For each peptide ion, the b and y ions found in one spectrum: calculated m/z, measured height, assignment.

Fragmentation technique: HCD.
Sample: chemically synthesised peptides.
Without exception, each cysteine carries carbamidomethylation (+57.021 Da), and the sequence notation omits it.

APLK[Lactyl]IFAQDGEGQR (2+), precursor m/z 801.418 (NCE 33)
169.097 307 b2
175.119 252 y1
282.181 138 b3
360.199 130 y3
482.297 550 b4
546.263 398 y5
595.381 126 b5
660.831 30 y11^2+
661.290 131 y6
742.450 67 b6
765.899 86 y13^2+
789.349 171 y7
860.386 409 y8
1007.454 999 y9
1120.538 769 y10
1320.654 309 y11
1433.738 139 y12

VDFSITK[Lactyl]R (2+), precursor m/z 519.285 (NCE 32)
175.119 241 y1
215.103 629 b2
295.187 30 y4^2+
338.703 5 y5^2+
362.171 86 b3
375.235 76 y2
412.237 115 y6^2+
449.203 39 b4
476.283 753 y3
562.287 12 b5
589.367 604 y4
676.399 999 y5
823.467 810 y6
863.451 2 b7
938.494 481 y7

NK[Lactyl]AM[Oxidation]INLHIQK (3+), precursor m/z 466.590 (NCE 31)
138.089 53 y2^2+
147.113 999 y1
263.161 261 y4^2+
275.171 291 y2
315.166 761 b2
319.703 71 y5^2+
376.724 76 y6^2+
380.687 12 b6^2+
386.203 316 b3
388.255 329 y3
505.758 10 b8^2+
506.784 509 y8^2+
525.314 470 y4
533.239 131 b4
542.303 423 y9^2+
638.398 122 y5
642.361 310 y10^2+
646.323 177 b5
752.441 377 y6
760.366 62 b6
865.525 285 y7
1010.509 11 b8
1012.561 77 y8
1083.598 26 y9

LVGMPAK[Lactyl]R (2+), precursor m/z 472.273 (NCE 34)
175.119 99 y1
213.160 166 b2
270.181 308 b3
272.166 83 y4^2+
337.686 10 y5^2+
375.235 13 y2
446.272 31 y3
543.325 655 y4
674.365 53 y5
731.387 999 y6
830.455 104 y7

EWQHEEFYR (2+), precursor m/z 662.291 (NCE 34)
175.119 999 y1
316.129 62 b2
338.182 62 y2
440.701 94 y6^2+
485.251 104 y3
614.293 143 y4
743.336 212 y5
880.395 217 y6
1008.453 58 y7

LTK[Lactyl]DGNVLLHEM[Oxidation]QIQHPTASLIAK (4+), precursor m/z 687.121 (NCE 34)
147.113 524 y1
215.139 321 b2
218.150 517 y2
331.234 124 y3
400.747 257 y8^2+
415.255 24 b3
444.318 27 y4
469.277 171 y9^2+
530.282 64 b4
531.350 41 y5
533.306 171 y10^2+
573.966 46 y15^3+
602.387 105 y6
611.661 30 y16^3+
649.356 71 y17^3+
682.379 54 y18^3+
703.435 151 y7
720.393 60 y19^3+
727.395 45 y13^2+
739.400 144 y20^3+
777.742 266 y21^3+
791.917 124 y14^2+
800.488 999 y8
844.448 164 y22^3+
860.446 301 y15^2+
878.130 58 y23^3+
916.988 165 y16^2+
937.547 268 y9
973.530 187 y17^2+
1023.064 41 y18^2+
1065.605 91 y10
1108.596 57 y20^2+
1151.578 71 b20^2+
1166.110 62 y21^2+
1178.689 39 y11

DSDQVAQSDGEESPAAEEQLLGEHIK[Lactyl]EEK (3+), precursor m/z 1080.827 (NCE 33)
147.113 134 y1
203.066 278 b2
318.093 201 b3
405.198 98 y3
446.152 999 b4
545.220 420 b5
605.314 512 y4
616.257 149 b6
718.398 169 y5
855.457 357 y6
862.939 111 y14^2+
946.984 328 y16^2+
984.500 190 y7
1041.521 822 y8
1148.053 130 y20^2+
1154.605 455 y9
1249.083 254 y22^2+
1267.689 307 y10
1313.112 123 y23^2+
1348.630 93 y24^2+
1395.748 154 y11
1724.870 159 y14
1892.960 146 y16

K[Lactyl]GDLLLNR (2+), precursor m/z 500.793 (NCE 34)
175.119 211 y1
258.145 190 b2
289.162 194 y2
373.172 593 b3
402.246 387 y3
486.256 87 b4
515.330 393 y4
599.340 24 b5
628.414 465 y5
712.424 10 b6
743.441 457 y6
800.462 999 y7

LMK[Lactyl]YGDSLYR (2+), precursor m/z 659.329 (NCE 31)
175.119 306 y1
245.132 141 b2
327.166 12 y5^2+
333.170 33 b5^2+
338.182 71 y2
445.248 351 b3
451.266 35 y3
537.267 180 y8^2+
538.298 348 y4
572.273 5 b9^2+
602.787 47 y9^2+
608.311 29 b4
653.325 75 y5
710.347 639 y6
873.410 999 y7
980.476 6 b8
1073.526 589 y8
1143.539 5 b9
1204.567 71 y9

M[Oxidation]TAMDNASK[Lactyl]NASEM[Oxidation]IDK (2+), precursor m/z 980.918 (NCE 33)
147.113 128 y1
249.090 999 b2
262.140 276 y2
320.127 345 b3
809.371 180 y7